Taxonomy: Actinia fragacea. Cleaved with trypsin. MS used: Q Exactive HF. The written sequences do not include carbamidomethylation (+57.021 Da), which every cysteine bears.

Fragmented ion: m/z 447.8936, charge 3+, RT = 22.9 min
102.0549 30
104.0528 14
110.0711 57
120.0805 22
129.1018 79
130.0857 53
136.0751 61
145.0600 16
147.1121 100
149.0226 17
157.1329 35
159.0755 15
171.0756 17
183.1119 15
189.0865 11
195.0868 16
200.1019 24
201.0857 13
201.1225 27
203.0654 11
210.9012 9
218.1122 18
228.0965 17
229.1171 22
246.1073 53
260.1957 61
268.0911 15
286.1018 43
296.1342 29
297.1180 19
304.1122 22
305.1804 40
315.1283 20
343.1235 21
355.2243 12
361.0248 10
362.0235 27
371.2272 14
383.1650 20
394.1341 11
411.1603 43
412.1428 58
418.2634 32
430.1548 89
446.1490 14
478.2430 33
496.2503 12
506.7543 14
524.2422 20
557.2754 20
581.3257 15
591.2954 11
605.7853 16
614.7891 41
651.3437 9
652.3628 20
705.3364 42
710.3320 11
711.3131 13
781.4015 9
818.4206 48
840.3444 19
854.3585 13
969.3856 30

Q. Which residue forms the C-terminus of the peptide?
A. K, lysine.

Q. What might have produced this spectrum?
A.
#1 IDTGHINSDEIK [almost certain]

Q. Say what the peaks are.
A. 102.0549 is Imm-E; 110.0711 is Imm-H; 129.1018 is y_1-H2O; 130.0857 is y_1-NH3; 147.1121 is y_1; 201.1225 is a_2; 229.1171 is b_2; 260.1957 is y_2; 296.1342 is internal TGH; 371.2272 is y_3-H2O; 411.1603 is internal DTGH; 446.1490 is internal NSDE; 478.2430 is y_8 2+; 496.2503 is a_5; 506.7543 is y_9 2+; 524.2422 is b_5; 557.2754 is y_10 2+; 591.2954 is y_5; 605.7853 is y_11-H2O 2+; 614.7891 is y_11 2+; 705.3364 is y_6; 818.4206 is y_7

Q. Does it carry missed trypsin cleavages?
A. There are none.

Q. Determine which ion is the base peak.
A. The identity of the m/z 147.1121 peak is y_1: the last residue (K), charge 1+.

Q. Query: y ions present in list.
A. y1, y2, y5, y6, y7, y8, y9, y10 and y11.